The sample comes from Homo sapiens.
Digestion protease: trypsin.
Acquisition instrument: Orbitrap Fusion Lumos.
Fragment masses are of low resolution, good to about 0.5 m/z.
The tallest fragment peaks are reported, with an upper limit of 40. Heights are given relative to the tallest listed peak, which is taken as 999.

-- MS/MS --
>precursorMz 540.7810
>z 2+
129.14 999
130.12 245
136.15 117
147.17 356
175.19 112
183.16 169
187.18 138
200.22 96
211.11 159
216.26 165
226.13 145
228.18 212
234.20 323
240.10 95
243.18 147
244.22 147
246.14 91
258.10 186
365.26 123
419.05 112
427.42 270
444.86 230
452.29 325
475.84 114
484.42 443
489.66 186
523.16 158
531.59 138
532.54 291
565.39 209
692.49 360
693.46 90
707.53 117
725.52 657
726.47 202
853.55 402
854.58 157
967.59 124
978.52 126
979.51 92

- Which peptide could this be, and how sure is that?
  LNKC[Carbamidomethyl]ISMSK
Chance of being right: 99%
Also possible: none close

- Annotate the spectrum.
  147.17  y1
234.20  y2
365.26  y3
452.29  y4
565.39  y5
725.52  y6
853.55  y7
427.42  y7 2+
967.59  y8
484.42  y8 2+
228.18  b2
129.14  y1-H2O
216.26  y2-H2O
211.11  b2-NH3
200.22  a2
726.47  y6 13C
854.58  y7 13C